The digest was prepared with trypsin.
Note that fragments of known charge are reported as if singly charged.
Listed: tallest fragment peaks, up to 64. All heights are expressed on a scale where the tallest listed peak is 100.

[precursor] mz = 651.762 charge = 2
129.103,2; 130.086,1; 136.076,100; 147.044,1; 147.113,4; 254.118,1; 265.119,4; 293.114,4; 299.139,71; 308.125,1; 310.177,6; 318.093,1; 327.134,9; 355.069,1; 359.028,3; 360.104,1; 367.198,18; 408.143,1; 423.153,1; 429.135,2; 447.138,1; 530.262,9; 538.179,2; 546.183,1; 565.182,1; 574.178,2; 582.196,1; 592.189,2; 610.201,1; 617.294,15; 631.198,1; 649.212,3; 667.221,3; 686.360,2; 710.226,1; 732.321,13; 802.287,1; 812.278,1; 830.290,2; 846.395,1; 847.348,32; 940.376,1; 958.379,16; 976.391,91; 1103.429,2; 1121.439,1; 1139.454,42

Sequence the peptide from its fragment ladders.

Neutral precursor mass: 1301.509 Da, from m/z 651.762 at charge 2+.

y series from the C-terminal end, starting value H2O + H+ (19.018):
y1 147.113: +128.095 = K
y2 310.177: +163.064 = Y
y3 367.198: +57.021 = G
y4 530.262: +163.064 = Y
y5 617.294: +87.032 = S
y6 732.321: +115.027 = D
y7 847.348: +115.027 = D
y8 976.391: +129.043 = E
y9 1139.454: +163.063 = Y
End of the y ladder to MH+: 163.06 = Y

It matches YYEDDSYGYK, which is 1301.509 Da by calculation.

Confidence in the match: 99%
Fragment ions: y1 147.113, y2 310.177, y3 367.198, y4 530.262, y5 617.294, y6 732.321, y7 847.348, y8 976.391, y9 1139.454, b2 327.134, y1-H2O 129.103, y1-NH3 130.086, y8-H2O 958.379, y9-H2O 1121.439, a2 299.139, internal YE-CO 265.119, internal YE 293.114, internal SYG 308.125, internal DDS 318.093, internal EDD 360.104, internal YED 408.143, internal DSYG 423.153, internal EDDS 447.138, imm. Y 136.076